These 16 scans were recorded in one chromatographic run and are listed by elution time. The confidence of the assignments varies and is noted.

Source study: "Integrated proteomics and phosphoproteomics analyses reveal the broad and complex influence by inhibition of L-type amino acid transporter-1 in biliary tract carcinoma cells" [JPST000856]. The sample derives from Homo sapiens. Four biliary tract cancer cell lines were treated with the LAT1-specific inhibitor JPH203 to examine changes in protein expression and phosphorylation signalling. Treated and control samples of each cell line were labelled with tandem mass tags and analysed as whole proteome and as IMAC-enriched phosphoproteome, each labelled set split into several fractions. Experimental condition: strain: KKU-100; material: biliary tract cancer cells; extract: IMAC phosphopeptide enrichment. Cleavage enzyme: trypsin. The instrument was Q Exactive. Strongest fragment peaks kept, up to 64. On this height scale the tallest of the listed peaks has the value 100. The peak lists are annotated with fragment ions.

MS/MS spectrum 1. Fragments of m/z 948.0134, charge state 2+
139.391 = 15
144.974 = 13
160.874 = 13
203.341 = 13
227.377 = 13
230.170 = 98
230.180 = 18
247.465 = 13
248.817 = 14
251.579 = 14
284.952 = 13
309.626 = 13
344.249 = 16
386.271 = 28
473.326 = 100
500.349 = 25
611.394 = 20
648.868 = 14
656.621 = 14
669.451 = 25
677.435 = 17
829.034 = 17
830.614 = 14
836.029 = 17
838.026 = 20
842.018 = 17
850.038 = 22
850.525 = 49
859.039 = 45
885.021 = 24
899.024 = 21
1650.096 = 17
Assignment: no confident match

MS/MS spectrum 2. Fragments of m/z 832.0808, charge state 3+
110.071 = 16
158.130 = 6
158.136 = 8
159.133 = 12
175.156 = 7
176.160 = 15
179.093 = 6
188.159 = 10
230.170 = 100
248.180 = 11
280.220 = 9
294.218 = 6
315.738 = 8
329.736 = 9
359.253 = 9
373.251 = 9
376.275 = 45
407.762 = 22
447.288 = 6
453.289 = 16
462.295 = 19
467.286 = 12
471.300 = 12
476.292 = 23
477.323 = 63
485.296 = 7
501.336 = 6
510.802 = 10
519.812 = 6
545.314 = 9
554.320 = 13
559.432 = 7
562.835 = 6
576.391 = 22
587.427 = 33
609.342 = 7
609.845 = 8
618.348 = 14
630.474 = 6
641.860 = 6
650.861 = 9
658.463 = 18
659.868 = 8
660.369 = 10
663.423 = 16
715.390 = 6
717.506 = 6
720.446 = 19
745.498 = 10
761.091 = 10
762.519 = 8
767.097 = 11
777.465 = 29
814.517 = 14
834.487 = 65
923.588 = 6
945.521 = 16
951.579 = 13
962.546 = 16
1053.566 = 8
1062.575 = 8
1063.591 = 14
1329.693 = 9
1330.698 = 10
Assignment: not identified

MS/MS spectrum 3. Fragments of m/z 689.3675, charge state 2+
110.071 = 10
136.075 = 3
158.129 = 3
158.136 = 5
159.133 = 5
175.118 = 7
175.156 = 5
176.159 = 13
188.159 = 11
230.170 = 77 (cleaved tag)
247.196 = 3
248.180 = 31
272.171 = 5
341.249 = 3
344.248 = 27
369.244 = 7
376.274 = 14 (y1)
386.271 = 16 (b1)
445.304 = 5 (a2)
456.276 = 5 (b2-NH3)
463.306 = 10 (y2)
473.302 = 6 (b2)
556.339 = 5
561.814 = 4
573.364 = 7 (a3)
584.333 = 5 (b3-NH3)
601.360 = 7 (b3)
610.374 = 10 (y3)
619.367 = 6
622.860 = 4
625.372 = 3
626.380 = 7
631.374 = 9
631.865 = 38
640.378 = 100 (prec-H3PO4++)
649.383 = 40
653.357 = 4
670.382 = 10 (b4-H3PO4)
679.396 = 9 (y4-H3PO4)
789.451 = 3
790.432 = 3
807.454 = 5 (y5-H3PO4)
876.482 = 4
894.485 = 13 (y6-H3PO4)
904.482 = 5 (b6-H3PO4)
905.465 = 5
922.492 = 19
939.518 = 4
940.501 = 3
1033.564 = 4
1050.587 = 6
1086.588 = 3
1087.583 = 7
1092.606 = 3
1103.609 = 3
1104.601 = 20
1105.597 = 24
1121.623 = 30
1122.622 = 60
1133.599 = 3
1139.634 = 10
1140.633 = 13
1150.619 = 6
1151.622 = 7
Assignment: (+229.16)-RSQS(+79.97)FSK(+229.16) (very strong)

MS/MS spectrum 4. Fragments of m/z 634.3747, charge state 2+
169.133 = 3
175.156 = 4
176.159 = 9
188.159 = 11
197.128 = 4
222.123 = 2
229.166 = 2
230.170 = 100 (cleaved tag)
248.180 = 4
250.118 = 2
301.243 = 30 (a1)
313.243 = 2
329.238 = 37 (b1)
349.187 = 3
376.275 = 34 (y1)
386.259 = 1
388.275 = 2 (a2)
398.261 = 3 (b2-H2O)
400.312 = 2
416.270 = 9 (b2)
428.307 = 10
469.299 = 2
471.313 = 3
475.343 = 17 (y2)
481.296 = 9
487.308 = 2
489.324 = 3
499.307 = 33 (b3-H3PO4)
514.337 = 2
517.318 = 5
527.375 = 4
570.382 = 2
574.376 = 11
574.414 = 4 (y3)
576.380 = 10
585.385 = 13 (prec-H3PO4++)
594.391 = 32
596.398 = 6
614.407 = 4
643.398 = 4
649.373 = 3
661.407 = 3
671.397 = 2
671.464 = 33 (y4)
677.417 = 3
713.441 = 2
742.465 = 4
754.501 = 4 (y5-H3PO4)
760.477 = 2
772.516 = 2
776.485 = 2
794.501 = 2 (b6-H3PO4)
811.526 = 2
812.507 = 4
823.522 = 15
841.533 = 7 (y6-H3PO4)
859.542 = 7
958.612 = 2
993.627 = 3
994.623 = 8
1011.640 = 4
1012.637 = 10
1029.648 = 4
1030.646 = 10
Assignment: (+229.16)-VST(+79.97)PVVK(+229.16) (strong)

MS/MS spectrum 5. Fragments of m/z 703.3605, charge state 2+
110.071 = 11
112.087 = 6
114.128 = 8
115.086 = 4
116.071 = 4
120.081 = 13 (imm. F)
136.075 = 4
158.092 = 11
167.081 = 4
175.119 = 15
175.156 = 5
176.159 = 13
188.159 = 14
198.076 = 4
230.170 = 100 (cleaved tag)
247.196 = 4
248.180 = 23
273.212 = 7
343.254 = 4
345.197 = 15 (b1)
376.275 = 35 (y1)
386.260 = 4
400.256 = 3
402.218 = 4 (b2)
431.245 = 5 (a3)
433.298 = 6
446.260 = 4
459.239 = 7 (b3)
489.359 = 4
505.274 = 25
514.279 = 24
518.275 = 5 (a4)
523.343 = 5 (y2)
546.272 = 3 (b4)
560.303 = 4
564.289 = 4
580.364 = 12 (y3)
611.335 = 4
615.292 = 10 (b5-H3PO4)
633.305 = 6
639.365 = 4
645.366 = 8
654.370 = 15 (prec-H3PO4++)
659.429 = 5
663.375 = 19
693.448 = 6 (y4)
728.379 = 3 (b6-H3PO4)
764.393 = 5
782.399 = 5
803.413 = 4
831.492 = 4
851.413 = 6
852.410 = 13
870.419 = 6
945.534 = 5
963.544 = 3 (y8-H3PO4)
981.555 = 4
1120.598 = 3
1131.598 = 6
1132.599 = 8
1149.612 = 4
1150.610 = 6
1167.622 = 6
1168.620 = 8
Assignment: (+229.16)-DGGSS(+79.97)LGFK(+229.16) (strong)

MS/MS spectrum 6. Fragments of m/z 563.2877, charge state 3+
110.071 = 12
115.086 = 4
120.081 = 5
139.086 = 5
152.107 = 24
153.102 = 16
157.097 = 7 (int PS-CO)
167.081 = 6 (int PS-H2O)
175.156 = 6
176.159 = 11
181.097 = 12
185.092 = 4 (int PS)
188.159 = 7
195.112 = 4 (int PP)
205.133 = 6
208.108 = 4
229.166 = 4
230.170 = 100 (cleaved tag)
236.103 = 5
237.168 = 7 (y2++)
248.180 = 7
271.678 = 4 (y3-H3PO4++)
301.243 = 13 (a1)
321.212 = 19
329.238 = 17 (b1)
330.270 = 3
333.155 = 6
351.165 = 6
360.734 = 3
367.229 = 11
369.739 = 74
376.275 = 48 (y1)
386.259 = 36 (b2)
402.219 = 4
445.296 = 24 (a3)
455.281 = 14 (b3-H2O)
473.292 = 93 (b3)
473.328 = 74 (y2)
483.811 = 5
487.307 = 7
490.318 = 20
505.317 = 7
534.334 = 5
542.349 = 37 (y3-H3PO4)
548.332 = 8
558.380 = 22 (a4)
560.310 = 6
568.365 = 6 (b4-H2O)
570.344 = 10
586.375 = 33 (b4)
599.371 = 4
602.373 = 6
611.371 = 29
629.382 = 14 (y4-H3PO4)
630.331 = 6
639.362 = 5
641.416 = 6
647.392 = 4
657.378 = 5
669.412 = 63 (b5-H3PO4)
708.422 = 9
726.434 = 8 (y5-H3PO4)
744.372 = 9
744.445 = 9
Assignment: (+229.16)-VGSLT(+79.97)PPSS(+79.97)PK(+229.16) (very strong)

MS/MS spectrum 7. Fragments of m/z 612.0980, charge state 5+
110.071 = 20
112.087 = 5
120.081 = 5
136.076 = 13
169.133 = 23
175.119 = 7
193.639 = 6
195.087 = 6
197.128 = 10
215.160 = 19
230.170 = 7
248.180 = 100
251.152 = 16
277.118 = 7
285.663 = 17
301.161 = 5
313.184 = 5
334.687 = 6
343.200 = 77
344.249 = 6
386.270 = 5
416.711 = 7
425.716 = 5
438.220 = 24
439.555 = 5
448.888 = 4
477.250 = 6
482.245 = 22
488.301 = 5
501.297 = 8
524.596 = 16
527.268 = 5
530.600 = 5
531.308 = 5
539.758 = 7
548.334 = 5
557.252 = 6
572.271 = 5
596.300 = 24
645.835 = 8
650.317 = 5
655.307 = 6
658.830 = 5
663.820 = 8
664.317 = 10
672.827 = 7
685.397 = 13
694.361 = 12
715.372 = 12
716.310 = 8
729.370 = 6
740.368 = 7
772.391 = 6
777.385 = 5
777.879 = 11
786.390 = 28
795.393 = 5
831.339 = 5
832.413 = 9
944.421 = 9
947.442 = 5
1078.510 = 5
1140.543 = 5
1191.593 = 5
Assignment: no peptide assigned

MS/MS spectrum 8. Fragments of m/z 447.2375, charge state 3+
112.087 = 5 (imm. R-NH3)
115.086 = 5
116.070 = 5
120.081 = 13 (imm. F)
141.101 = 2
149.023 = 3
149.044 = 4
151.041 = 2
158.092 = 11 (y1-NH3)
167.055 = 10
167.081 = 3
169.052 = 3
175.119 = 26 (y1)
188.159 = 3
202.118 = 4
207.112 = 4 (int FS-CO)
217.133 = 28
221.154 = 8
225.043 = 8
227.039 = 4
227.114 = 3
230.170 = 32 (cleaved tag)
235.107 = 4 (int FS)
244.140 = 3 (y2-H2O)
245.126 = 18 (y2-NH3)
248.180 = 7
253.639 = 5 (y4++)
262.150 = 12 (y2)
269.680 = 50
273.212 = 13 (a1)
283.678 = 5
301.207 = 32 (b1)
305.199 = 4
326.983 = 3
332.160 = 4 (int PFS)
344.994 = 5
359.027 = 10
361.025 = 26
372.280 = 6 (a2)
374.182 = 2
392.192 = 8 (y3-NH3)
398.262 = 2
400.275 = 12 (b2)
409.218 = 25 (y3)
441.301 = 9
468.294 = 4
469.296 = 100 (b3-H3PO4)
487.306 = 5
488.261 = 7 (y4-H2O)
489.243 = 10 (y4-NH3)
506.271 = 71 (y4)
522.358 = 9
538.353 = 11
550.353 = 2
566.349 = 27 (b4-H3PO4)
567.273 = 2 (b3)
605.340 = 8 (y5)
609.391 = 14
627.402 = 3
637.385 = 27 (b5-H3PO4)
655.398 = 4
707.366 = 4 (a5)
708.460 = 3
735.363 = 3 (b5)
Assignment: (+229.16)-AVS(+79.97)PAVPFSR (very strong)

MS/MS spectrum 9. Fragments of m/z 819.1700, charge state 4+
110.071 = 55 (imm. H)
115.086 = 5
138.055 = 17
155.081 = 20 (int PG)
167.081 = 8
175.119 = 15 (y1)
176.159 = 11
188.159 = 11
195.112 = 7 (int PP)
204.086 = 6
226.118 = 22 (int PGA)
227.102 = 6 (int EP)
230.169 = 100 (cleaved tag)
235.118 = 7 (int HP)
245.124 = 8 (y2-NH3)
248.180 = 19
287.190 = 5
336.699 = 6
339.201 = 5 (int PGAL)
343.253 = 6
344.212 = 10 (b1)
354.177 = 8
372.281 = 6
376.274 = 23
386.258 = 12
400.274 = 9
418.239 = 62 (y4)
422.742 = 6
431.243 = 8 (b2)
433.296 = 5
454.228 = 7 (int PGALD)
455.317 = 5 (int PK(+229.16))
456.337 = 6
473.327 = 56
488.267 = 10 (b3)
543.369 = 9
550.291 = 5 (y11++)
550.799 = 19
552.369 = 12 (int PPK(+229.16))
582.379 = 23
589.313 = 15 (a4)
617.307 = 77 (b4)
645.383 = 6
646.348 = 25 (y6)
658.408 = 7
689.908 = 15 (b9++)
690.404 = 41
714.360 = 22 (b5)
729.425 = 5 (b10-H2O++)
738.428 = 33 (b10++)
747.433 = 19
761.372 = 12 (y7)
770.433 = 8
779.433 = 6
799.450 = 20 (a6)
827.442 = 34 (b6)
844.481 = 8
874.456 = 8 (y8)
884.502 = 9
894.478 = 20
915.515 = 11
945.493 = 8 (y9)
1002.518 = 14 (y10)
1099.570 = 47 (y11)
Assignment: (+229.16)-NSGEPLPPK(+229.16)PGPGS(+79.97)PSHPGALDLDGVSR (weak); alternatively (+229.16)-NSGEPLPPK(+229.16)PGPGSPS(+79.97)HPGALDLDGVSR (weak)
The peaks do not settle the modification site.

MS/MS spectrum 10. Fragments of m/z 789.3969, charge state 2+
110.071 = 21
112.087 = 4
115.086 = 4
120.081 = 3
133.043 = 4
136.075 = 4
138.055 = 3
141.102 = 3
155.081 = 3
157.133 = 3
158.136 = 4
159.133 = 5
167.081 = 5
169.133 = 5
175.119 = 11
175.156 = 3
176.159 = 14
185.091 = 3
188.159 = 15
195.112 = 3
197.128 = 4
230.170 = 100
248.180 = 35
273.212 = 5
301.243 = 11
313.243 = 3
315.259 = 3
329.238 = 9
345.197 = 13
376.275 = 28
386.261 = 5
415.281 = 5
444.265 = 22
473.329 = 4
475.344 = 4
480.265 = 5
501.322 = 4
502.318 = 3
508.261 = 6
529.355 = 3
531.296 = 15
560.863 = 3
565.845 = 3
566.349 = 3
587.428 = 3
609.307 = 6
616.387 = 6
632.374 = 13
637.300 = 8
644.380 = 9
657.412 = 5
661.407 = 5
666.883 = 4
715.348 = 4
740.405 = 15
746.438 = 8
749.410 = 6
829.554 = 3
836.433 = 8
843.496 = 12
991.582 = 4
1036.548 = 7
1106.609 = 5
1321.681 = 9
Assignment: unidentified

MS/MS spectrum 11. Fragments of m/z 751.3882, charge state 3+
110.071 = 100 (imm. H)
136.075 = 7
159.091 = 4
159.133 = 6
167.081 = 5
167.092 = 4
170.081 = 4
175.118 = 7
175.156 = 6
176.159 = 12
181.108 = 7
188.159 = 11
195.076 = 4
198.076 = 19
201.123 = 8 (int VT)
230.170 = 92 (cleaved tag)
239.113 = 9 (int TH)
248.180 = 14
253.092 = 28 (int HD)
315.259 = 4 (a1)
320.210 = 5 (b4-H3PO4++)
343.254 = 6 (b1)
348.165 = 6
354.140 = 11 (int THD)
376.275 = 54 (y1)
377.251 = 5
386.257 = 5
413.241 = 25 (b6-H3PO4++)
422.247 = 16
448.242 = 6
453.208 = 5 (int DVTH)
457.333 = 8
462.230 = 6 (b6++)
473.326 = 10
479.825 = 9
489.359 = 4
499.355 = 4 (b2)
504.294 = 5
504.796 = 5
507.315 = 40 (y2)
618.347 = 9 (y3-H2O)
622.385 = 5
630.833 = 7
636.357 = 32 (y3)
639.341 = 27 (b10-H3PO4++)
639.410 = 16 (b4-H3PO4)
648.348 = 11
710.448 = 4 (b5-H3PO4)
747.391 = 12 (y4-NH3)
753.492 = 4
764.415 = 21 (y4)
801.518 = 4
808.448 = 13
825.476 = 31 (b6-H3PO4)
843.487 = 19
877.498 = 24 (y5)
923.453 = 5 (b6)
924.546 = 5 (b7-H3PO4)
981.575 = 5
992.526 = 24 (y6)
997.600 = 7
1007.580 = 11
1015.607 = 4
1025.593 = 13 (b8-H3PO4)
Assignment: (+229.16)-LRGT(+79.97)ADVTHDLQEMK(+229.16) (very strong)

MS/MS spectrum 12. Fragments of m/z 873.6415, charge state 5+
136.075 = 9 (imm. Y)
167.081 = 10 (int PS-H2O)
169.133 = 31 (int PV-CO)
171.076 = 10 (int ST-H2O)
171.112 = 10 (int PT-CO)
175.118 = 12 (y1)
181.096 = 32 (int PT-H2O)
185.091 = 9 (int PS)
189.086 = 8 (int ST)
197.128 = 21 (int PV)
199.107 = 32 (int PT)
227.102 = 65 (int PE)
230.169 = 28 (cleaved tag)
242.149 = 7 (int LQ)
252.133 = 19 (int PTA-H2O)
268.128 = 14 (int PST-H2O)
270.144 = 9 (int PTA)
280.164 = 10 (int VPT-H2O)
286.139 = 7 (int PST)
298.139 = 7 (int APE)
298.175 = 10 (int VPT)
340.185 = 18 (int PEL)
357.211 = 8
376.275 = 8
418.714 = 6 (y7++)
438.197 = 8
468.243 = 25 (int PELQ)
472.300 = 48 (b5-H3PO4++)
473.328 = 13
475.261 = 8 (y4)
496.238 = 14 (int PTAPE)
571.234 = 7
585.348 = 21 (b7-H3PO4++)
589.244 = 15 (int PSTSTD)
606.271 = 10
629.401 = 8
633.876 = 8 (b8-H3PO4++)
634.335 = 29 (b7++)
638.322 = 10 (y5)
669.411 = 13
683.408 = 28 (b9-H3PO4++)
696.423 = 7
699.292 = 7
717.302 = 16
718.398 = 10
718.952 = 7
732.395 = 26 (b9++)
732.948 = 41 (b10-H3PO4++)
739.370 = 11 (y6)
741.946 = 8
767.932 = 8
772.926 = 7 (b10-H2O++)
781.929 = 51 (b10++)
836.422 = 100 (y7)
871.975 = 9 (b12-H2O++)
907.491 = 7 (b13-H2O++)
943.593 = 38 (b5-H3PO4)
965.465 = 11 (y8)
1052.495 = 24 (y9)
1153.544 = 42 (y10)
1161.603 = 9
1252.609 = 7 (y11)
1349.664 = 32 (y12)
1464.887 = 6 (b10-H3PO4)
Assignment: (+229.16)-SSVK(+229.16)T(+79.97)PEPVVPTAPELQPSTSTDQPVTSEPTYQATR (moderate); alternatively (+229.16)-S(+79.97)SVK(+229.16)TPEPVVPTAPELQPSTSTDQPVTSEPTYQATR (very weak); alternatively (+229.16)-SS(+79.97)VK(+229.16)TPEPVVPTAPELQPSTSTDQPVTSEPTYQATR (very weak)
The peaks do not settle the modification site.

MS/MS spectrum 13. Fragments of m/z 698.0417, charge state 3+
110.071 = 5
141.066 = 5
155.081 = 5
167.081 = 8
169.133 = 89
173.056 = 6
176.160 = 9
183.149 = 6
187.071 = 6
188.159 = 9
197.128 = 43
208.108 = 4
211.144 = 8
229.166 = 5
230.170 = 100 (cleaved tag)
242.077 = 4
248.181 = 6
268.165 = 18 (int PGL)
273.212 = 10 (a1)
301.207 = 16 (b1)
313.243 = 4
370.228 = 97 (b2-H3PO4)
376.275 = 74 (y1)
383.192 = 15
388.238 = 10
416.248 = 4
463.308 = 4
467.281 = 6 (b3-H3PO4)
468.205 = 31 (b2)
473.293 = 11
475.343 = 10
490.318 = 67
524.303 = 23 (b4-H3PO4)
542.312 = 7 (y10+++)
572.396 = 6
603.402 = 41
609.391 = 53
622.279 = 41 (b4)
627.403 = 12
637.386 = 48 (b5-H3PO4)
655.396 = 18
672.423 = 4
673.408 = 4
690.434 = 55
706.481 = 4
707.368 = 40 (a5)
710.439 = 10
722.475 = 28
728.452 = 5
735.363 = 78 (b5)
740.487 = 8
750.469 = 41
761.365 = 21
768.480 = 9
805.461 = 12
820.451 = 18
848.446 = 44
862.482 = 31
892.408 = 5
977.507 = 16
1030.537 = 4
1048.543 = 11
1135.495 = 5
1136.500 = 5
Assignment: (+229.16)-AS(+79.97)PGLSMYDQK(+229.16)K(+229.16) (strong)

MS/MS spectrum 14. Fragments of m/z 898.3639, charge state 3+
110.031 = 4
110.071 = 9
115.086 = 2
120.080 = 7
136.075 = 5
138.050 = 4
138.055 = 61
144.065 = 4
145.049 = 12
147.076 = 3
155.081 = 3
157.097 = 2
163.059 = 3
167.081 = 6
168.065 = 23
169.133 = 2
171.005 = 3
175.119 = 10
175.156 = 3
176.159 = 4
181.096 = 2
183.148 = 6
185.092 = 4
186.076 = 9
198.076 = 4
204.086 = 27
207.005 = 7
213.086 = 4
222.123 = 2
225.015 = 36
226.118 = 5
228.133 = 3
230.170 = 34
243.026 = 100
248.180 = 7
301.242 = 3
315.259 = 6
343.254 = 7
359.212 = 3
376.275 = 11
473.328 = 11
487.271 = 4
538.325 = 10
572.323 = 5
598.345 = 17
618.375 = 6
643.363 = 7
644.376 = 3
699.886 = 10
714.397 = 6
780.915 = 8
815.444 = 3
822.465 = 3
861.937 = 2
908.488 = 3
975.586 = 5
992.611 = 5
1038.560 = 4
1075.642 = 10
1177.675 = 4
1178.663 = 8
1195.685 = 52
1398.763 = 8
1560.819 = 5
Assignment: none found

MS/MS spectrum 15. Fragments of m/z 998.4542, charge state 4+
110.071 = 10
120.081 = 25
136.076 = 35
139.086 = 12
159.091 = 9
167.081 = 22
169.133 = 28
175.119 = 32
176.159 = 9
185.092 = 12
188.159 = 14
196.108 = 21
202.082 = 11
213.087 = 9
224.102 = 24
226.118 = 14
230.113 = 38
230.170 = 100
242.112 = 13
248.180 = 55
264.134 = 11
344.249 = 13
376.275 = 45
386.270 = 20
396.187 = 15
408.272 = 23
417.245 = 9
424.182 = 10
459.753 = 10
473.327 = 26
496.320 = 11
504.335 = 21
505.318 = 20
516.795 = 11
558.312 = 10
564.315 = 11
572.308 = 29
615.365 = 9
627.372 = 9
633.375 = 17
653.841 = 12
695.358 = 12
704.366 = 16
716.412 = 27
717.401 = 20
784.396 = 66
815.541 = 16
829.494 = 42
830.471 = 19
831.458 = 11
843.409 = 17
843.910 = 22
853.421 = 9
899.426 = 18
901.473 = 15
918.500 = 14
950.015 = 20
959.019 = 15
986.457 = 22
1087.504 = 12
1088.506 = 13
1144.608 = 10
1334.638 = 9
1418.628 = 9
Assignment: unidentified

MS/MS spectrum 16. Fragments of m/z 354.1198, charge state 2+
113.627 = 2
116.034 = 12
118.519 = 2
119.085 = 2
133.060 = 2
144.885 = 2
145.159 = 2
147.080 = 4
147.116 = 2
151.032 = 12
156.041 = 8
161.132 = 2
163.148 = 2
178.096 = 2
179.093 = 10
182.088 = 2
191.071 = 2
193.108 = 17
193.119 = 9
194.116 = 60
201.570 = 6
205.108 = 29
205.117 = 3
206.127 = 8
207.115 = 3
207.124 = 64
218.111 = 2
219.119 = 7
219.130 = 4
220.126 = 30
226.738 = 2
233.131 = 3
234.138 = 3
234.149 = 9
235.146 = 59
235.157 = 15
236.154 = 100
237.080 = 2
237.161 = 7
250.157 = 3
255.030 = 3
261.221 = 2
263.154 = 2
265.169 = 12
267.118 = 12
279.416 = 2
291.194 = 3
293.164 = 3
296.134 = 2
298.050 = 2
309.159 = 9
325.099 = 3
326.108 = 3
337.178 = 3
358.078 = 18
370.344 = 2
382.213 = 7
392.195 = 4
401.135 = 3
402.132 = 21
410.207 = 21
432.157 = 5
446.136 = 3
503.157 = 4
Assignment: none found